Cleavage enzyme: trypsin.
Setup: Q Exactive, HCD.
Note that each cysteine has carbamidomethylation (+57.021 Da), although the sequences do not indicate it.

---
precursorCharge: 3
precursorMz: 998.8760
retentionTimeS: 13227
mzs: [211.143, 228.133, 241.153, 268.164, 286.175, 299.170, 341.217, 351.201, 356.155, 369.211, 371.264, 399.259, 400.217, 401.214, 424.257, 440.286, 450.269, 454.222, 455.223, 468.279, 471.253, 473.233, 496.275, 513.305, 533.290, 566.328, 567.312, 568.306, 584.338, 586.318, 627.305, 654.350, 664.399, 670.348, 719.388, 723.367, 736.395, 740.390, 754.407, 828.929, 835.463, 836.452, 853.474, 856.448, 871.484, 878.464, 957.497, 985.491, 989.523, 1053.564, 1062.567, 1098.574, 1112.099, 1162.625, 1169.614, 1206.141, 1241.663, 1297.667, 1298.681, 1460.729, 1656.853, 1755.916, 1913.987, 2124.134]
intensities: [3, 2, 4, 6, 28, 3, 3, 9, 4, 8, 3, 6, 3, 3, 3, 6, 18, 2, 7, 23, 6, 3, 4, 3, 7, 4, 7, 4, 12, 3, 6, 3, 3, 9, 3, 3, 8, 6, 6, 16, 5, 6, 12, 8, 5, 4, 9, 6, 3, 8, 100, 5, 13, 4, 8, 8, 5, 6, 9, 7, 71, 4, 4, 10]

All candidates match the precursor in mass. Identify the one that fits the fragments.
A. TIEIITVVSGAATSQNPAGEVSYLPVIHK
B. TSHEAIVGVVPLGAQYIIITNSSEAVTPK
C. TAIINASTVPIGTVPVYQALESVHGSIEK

Chosen: C (TAIINASTVPIGTVPVYQALESVHGSIEK). For the b and y ions, the match counts are 1 for A, 0 for B and 26 for C.

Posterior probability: 0.99
Peak assignments:
533.290 y5
670.348 y6
856.448 y8
985.491 y9
1098.574 y10
1169.614 y11
1297.667 y12
1460.729 y13
1656.853 y15
828.929 y15++
1755.916 y16
878.464 y16++
1913.987 y18
957.497 y18++
2124.134 y20
1062.567 y20++
1112.099 y21++
1162.625 y22++
1206.141 y23++
1241.663 y24++
1298.681 y25++
286.175 b3
399.259 b4
513.305 b5
584.338 b6
871.484 b9
1053.564 y20-H2O++
268.164 b3-H2O
496.275 b5-NH3
566.328 b6-H2O
567.312 b6-NH3
754.407 b8-H2O
853.474 b9-H2O
371.264 a4
211.143 internal PI
228.133 internal IN
299.170 internal INA
341.217 internal IIN
369.211 internal PIGT
468.279 internal PIGTV